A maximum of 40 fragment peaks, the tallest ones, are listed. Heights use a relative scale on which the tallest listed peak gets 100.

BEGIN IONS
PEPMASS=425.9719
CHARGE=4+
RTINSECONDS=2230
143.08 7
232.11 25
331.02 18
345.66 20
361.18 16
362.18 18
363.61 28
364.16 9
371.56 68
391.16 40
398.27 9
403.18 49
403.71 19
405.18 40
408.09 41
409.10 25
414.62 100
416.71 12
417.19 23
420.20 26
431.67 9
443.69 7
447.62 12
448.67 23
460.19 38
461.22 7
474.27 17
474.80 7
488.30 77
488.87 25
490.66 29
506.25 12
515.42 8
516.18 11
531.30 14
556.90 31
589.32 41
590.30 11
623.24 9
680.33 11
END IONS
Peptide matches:
#1 [TMTpro]-RGGDDGIHEVEGR - 0.99
Mods: a TMTpro tag on the N-terminus; Theoretical neutral mass: 1699.8562 Da; Error: +1.3 ppm; Intensity explained: 58%; Backbone bonds with an ion: 8 of 12; Source protein: Trypsin-co-occurring domain-containing protein (KY5_6889, A0A291QK50); Location: 30-42; Species: Streptomyces formicae; Precursor neutral mass: 1699.858 Da; Order not fixed by the main ion series: R1-D4, G12-R13
Fragment annotation: y2 232.11; b4 2+ 345.66; y3 361.18; y6 2+ 363.61; b8 3+ 371.56; b5 2+ 403.18; b9 3+ or y12 3+ 414.62; y7 2+ 420.20; b6 2+ 431.67; y8 2+ 448.67; y4 460.19; b7 2+ 488.30; y9 2+ 506.25; b8 2+ 556.90; y5 589.32; y5 M+1 590.30

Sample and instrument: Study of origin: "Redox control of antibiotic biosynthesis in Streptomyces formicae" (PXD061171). Sample species: Streptomyces formicae. Recorded for this sample: material: whole-cell biomass; medium: SFM agar; time: 5 days growth. Proteolysis was carried out with trypsin. Instrument = Orbitrap Eclipse; fragmentation = CID. MS2 resolution: low (0.5 m/z tolerance).